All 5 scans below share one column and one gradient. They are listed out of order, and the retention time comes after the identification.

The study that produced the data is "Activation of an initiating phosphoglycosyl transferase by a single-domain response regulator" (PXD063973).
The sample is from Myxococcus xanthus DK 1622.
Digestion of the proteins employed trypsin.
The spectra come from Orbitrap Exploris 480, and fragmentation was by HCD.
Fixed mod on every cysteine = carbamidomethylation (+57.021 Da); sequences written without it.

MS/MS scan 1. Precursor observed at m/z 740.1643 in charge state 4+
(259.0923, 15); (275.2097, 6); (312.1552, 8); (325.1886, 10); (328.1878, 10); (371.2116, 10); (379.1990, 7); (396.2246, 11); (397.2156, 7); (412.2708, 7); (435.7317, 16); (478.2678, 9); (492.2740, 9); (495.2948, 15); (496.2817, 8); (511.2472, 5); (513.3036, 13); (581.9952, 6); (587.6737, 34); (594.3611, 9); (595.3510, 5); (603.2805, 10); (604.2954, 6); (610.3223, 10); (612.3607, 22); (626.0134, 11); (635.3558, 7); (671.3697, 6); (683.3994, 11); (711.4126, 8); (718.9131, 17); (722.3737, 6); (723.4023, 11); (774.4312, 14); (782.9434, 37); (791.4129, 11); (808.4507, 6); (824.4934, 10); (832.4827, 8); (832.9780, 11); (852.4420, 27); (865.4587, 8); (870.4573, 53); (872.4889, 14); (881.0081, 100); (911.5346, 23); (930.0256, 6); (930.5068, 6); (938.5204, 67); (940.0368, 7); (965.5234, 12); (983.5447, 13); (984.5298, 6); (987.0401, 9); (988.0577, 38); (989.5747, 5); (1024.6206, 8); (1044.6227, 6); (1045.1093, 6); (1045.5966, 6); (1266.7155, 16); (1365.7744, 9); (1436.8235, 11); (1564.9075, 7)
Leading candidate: QAITVVEEIVDPVQAVNQISLVEAHKK, firm, 99%
Matched peaks: y2 +KK (275.21); y3 +H (412.27); y6 +VEA (711.41); y7 +L (824.49); y8 +S (911.53); y9 +I (1024.62); y11 +NQ (1266.72); y12 +V (1365.77); y12++ (683.40); y13 +A (1436.82); y13++ (718.91); y14 +Q (1564.91); y14++ (782.94); y15++ +V (832.48); y16++ +P (881.01); y16+++ (587.67); y17++ +D (938.52); y17+++ (626.01); y18++ +V (988.06); b5 (513.30); b6 +V (612.36); b8 +EE (870.46); b9 +I (983.54); y14-NH3++ (774.43); y16-NH3++ (872.49); b4-H2O (396.22); b4-NH3 (397.22); b5-H2O (495.29); b5-NH3 (496.28); b6-H2O (594.36); b6-NH3 (595.35); b7-H2O (723.40); b8-H2O (852.44); b9-H2O (965.52); EE internal (259.09); VDP internal (312.16); PVQ internal (325.19); VVE internal (328.19); y15++ iso1 (832.98)
RT (min): 36.9

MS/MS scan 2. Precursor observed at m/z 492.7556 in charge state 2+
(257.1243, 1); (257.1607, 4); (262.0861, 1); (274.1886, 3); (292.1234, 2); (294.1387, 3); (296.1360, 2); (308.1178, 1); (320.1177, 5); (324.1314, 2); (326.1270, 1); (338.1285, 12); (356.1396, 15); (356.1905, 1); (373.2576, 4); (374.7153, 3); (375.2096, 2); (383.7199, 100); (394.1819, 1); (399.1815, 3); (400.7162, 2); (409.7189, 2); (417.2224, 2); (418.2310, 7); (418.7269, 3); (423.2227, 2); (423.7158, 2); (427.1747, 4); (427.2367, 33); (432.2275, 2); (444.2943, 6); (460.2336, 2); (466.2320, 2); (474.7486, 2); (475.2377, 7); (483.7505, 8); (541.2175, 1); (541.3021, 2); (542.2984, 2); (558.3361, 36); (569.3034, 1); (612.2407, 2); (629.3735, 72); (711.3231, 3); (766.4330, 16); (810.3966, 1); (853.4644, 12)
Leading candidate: MSHANAVVR, firm, 99%
Matched peaks: y2 +VR (274.19); y3 +V (373.26); y4 +A (444.29); y5 +N (558.34); y6 +A (629.37); y7 +H (766.43); y7++ (383.72); y8 +S (853.46); y8++ (427.24); b3 +MSH (356.14); b4 +A (427.17); b5 +N (541.22); b7 +AV (711.32); b8 +V (810.40); y2-NH3 (257.16); y7-NH3++ (375.21); y8-H2O++ (418.23); y8-NH3++ (418.73); b3-H2O (338.13); a4 (399.18); p-H2O++ (483.75); ANA internal (257.12); SHA internal (296.14); ANAV internal (356.19); HANA internal (394.18)
RT (min): 8.8

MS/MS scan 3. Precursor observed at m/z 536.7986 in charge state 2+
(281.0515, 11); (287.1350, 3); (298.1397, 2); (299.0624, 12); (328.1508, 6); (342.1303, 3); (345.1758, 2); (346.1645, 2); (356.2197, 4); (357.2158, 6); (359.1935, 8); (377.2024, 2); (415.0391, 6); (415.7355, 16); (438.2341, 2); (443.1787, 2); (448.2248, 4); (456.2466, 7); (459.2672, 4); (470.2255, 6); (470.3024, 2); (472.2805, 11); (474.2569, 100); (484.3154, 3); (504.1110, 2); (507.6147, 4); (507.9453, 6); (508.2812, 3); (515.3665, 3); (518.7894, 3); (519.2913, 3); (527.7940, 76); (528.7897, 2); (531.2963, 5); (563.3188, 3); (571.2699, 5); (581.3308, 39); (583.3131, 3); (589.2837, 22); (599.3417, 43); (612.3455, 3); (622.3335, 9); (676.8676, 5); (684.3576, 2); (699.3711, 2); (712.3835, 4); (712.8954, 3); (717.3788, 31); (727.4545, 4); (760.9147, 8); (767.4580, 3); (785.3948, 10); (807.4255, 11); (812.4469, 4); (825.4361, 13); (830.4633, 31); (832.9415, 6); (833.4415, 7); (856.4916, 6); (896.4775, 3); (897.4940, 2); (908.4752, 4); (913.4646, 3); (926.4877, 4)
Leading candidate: ELLKDPETK, firm, 99%
Matched peaks: y3 +ETK (377.20); y4 +P (474.26); y5 +D (589.28); y6 +K (717.38); y6++ (359.19); y7 +L (830.46); y7++ (415.74); y8++ +L (472.28); b3 +ELL (356.22); b4 +K (484.32); b5 +D (599.34); b7 +PE (825.44); b8 +T (926.49); y4-H2O (456.25); y5-H2O (571.27); y6-H2O (699.37); y7-H2O (812.45); b5-H2O (581.33); b7-H2O (807.43); b8-H2O (908.48); p-H2O++ (527.79); PET internal (328.15); DPE internal (342.13); LKD internal (357.22); DPET internal (443.18); KDPE internal (470.23)
RT (min): 13.6

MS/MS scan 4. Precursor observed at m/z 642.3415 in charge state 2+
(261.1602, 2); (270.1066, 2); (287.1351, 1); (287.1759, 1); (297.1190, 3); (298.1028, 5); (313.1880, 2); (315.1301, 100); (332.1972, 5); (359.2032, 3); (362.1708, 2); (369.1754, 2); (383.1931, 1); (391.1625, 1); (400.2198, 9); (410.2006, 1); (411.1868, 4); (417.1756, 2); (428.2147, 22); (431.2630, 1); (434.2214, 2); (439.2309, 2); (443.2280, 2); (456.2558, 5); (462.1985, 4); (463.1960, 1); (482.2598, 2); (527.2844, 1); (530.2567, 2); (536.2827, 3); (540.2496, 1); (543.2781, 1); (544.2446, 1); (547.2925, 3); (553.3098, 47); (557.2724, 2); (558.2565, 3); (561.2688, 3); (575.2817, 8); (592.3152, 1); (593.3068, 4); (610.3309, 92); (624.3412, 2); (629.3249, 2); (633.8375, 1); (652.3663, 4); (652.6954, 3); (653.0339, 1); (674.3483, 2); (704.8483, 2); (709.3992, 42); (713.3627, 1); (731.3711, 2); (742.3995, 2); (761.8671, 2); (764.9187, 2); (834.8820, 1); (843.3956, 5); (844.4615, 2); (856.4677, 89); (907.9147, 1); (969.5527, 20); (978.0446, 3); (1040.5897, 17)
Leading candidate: DQAIFVGPPPSR, firm, 99%
Matched peaks: y3 +PSR (359.20); y4 +P (456.26); y5 +P (553.31); y6 +G (610.33); y7 +V (709.40); y8 +F (856.47); y9 +I (969.55); y10 +A (1040.59); b3 +DQA (315.13); b4 +I (428.21); b5 +F (575.28); b6 +V (674.35); b7 +G (731.37); y4-NH3 (439.23); y5-NH3 (536.28); y6-H2O (592.32); y6-NH3 (593.31); b3-H2O (297.12); b3-NH3 (298.10); b4-H2O (410.20); b4-NH3 (411.19); b5-H2O (557.27); b5-NH3 (558.26); b7-H2O (713.36); a3 (287.14); a4 (400.22); IF internal (261.16); QAI internal (313.19); AIF internal (332.20); AIFV internal (431.26)
RT (min): 22.9

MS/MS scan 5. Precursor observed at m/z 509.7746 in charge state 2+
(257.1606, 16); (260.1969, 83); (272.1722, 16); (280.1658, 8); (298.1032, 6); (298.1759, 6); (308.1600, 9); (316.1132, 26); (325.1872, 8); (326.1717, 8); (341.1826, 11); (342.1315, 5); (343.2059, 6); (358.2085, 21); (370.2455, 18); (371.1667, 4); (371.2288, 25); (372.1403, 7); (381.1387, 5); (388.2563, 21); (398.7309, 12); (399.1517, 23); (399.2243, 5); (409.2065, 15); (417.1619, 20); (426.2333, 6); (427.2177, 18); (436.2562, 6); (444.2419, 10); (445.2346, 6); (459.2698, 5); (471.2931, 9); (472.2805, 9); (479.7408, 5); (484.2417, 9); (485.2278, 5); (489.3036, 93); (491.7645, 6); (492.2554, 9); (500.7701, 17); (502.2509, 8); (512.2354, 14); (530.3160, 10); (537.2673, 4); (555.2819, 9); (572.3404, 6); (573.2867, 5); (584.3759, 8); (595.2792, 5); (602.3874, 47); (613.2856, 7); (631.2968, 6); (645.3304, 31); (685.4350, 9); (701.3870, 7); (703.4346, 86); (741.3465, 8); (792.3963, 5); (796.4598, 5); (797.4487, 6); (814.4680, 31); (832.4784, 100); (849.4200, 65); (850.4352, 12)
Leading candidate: GEETLTQKL, firm, 99%
Matched peaks: y2 +KL (260.20); y3 +Q (388.26); y4 +T (489.30); y5 +L (602.39); y6 +T (703.43); y7 +E (832.48); b3 +GEE (316.11); b4 +T (417.16); b6 +LT (631.30); y3-H2O (370.25); y3-NH3 (371.23); y4-H2O (471.29); y4-NH3 (472.28); y5-H2O (584.38); y7-H2O (814.47); b3-H2O (298.10); b4-H2O (399.15); b5-H2O (512.24); b6-H2O (613.29); b7-H2O (741.35); p-H2O++ (500.77); QK internal (257.16); TQK internal (358.21)
RT (min): 18.2